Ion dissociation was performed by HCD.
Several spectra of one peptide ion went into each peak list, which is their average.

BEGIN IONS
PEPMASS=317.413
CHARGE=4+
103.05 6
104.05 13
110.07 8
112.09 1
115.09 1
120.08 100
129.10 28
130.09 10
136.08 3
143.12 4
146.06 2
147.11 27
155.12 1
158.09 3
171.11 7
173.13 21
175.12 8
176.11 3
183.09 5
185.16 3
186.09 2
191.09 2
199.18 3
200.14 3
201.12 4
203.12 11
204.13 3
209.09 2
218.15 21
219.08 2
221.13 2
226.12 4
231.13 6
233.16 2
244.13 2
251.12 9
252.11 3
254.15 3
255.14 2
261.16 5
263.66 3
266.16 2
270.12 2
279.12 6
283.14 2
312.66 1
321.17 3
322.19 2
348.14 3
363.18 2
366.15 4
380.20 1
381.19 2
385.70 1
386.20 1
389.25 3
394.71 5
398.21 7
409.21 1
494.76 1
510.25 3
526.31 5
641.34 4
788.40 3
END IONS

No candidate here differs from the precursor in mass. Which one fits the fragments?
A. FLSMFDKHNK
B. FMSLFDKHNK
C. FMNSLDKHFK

Option B: FMSLFDKHNK. Ion matches (b and y): 10 for A, 13 for B and 3 for C.

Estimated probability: 99%
Matched peaks: 104.05 imm(M); 110.07 imm(H); 120.08 imm(F); 129.10 y1-H2O+; 130.09 y1-NH3+; 147.11 y1+; 173.13 internal-SL-CO; 176.11 y4+++; 191.09 internal-MS-CO; 201.12 internal-SL; 219.08 internal-MS; 244.13 y2-NH3+; 251.12 a2+; 252.11 internal-HN; 255.14 y4-NH3++; 261.16 y2+; 263.66 y4++; 266.16 internal-KH; 279.12 b2+; 312.66 y5-NH3++; 321.17 y5++; 348.14 b3-H2O+; 366.15 b3+; 380.20 y3-H2O+; 381.19 y3-NH3+; 385.70 y6-H2O++; 386.20 y6-H2O++ isotope; 394.71 y6++; 398.21 y3+; 494.76 y8++; 526.31 y4+; 641.34 y5+; 788.40 y6+